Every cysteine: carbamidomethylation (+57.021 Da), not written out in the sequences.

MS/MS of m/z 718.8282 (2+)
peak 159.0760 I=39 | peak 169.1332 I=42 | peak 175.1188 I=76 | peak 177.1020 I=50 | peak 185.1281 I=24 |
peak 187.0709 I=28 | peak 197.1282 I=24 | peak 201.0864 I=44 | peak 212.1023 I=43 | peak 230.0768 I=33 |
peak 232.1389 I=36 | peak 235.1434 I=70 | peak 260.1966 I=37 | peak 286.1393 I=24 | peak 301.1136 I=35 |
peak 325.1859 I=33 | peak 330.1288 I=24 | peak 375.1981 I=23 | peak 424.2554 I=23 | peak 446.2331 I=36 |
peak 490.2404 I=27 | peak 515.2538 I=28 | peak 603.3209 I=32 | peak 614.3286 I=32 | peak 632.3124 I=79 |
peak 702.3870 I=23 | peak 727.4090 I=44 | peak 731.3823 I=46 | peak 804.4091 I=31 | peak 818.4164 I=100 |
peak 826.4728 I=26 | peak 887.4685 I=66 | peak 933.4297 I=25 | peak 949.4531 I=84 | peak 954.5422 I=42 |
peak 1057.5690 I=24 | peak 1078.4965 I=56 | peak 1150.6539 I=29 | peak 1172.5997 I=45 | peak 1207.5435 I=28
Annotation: {"y1": 175.1188, "y3": 375.1981, "y4": 446.2331, "y5": 632.3124, "y6": 731.3823, "y7": 818.4164, "y8": 949.4531, "y9": 1078.4965, "y10": 1207.5435, "b2": 159.0760, "b3-H2O": 212.1023, "AEE internal": 330.1288}
Proposed peptides: {"ASAEEMSVWAAER": "near certain, 99%"}
Modifications: none | Molecular formula: C60H93N17O22S | Theoretical neutral mass: 1435.6402 Da | Precursor mass error: +1.2 ppm | Matched intensity: 39% | Bonds covered: 10 of 12 | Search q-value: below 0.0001 | Source protein: D-alanyl-D-alanine carboxypeptidase/D-alanyl-D-alanine-endopeptidase (dacB, Q5LW91) | Residues: 347-359 | Organism: Ruegeria pomeroyi | Order not fixed by the main ion series: A1-S2, A11-E12

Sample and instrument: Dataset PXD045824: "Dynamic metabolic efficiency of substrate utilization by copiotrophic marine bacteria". Organisms in this study: Alteromonas macleodii and Ruegeria pomeroyi DSS-3. Sample details: strain: DSS-3; material: cells; medium: acetate. Proteolytic enzyme: trypsin. Instrument = Orbitrap Fusion.